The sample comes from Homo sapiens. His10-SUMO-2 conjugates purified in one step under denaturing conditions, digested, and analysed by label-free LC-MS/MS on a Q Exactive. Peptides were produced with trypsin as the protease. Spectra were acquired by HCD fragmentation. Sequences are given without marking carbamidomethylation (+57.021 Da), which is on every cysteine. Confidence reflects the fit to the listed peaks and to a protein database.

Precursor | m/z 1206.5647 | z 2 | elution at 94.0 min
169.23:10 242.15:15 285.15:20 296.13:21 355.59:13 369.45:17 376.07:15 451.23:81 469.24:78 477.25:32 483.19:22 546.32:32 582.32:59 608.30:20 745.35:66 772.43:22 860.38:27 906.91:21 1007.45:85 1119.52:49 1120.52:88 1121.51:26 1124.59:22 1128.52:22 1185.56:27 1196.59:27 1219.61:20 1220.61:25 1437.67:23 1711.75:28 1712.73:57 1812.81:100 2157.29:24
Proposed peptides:
* (+43.01)-LQTTLTCNSMVLFDHMGCLK (99%)
Mods: carbamylation on the N-terminus; Formula: C101H166N28O32S4; Explained intensity: 64%; Source protein: DNA topoisomerase 2-beta (TOP2B, Q02880); Taxon: Homo sapiens; Neutral mass: 2411.115 Da; Residues the ladder does not order: T3-L5, C7-N8, S9-M10, G17-K20
Matched peaks:
b2+	285.15
b4-H2O+	469.24
y4+	477.25
b5-H2O+	582.32
y5+	608.30
y6+	745.35
y7+	860.38
y15++	906.91
y8+	1007.45
y19-H2O++	1119.52
y9+	1120.52
y19++	1128.52
y10+	1219.61
y10+ isotope	1220.61
y12+	1437.67
y14+	1711.75
y15+	1812.81